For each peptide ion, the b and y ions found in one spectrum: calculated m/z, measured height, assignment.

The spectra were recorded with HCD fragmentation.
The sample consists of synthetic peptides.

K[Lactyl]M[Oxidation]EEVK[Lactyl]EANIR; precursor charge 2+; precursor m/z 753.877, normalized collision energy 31
175.119 | 26 <y1>
288.203 | 12 <y2>
348.159 | 45 <b2>
401.725 | 1 <y6(2+)>
402.246 | 19 <y3>
451.259 | 2 <y7(2+)>
473.283 | 31 <y4>
477.201 | 16 <b3>
602.326 | 38 <y5>
606.244 | 18 <b4>
653.819 | 1 <y10(2+)>
705.312 | 15 <b5>
802.442 | 57 <y6>
901.510 | 37 <y7>
905.428 | 5 <b6>
1030.553 | 27 <y8>
1034.471 | 2 <b7>
1105.508 | 1 <b8>
1159.595 | 100 <y9>
1306.631 | 13 <y10>
1332.635 | 1 <b10>

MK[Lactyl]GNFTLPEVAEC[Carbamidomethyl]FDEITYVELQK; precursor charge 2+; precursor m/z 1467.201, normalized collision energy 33
147.113 | 11 <y1>
275.171 | 29 <y2>
332.164 | 100 <b2>
388.255 | 55 <y3>
389.185 | 40 <b3>
503.228 | 45 <b4>
517.298 | 75 <y4>
616.366 | 51 <y5>
650.297 | 53 <b5>
751.344 | 23 <b6>
779.430 | 59 <y6>
864.428 | 40 <b7>
880.477 | 90 <y7>
993.562 | 16 <y8>
1122.604 | 25 <y9>
1237.631 | 21 <y10>

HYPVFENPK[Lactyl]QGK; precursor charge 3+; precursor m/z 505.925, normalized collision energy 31
147.113 | 28 <y1>
204.134 | 16 <y2>
301.130 | 100 <b2>
315.184 | 66 <y5(2+)>
322.663 | 1 <b5(2+)>
332.193 | 22 <y3>
372.206 | 10 <y6(2+)>
387.184 | 1 <b6(2+)>
398.182 | 6 <b3>
444.206 | 3 <b7(2+)>
492.732 | 9 <b8(2+)>
497.251 | 79 <b4>
532.309 | 11 <y4>
559.796 | 1 <y9(2+)>
629.362 | 90 <y5>
644.319 | 39 <b5>
656.820 | 2 <b10(2+)>
685.330 | 3 <b11(2+)>
743.405 | 25 <y6>
773.362 | 25 <b6>
872.447 | 4 <y7>
887.405 | 6 <b7>
984.457 | 3 <b8>
1019.516 | 1 <y8>

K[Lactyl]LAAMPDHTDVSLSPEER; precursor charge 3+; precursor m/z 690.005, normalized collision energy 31
175.119 | 37 <y1>
265.632 | 1 <y4(2+)>
304.162 | 31 <y2>
314.207 | 63 <b2>
385.245 | 74 <b3>
456.282 | 10 <b4>
468.734 | 8 <b8(2+)>
519.258 | 2 <b9(2+)>
530.257 | 48 <y4>
576.771 | 13 <b10(2+)>
587.322 | 8 <b5>
617.289 | 50 <y5>
626.306 | 13 <b11(2+)>
635.307 | 27 <y11(2+)>
684.375 | 2 <b6>
730.373 | 20 <y6>
741.347 | 100 <y13(2+)>
799.402 | 4 <b7>
806.867 | 44 <y14(2+)>
817.405 | 52 <y7>
818.406 | 10 <b15(2+)>
842.386 | 24 <y15(2+)>
877.904 | 89 <y16(2+)>
916.473 | 34 <y8>
934.446 | 9 <y17(2+)>
1031.500 | 39 <y9>
1132.548 | 32 <y10>
1152.535 | 7 <b10>
1251.604 | 1 <b11>
1338.636 | 1 <b12>
1384.634 | 6 <y12>
1481.687 | 14 <y13>

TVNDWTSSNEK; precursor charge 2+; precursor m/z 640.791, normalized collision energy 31
147.113 | 34 <y1>
201.123 | 85 <b2>
315.166 | 30 <b3>
333.159 | 2 <y6(2+)>
390.198 | 18 <y3>
426.198 | 9 <y7(2+)>
430.193 | 18 <b4>
477.230 | 24 <y4>
540.733 | 3 <y9(2+)>
564.262 | 38 <y5>
616.273 | 2 <b5>
665.310 | 62 <y6>
717.320 | 3 <b6>
851.389 | 45 <y7>
966.416 | 34 <y8>
1080.459 | 100 <y9>
1179.528 | 8 <y10>

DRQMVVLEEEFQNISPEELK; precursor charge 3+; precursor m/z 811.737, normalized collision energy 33
147.113 | 12 <y1>
260.197 | 15 <y2>
272.135 | 3 <b2>
315.655 | 4 <b5(2+)>
365.189 | 4 <b6(2+)>
389.239 | 12 <y3>
400.194 | 4 <b3>
421.731 | 3 <b7(2+)>
486.253 | 9 <b8(2+)>
518.282 | 6 <y4>
531.234 | 10 <b4>
550.774 | 4 <b9(2+)>
615.335 | 73 <y5>
630.303 | 44 <b5>
702.367 | 100 <y6>
729.371 | 77 <b6>
752.859 | 4 <b12(2+)>
809.880 | 3 <b13(2+)>
815.451 | 30 <y7>
842.455 | 49 <b7>
866.422 | 3 <b14(2+)>
929.494 | 35 <y8>
971.498 | 43 <b8>
1057.552 | 16 <y9>
1100.541 | 36 <b9>
1204.621 | 16 <y10>
1229.583 | 62 <b10>
1376.651 | 17 <b11>
1504.710 | 7 <b12>
1618.753 | 3 <b13>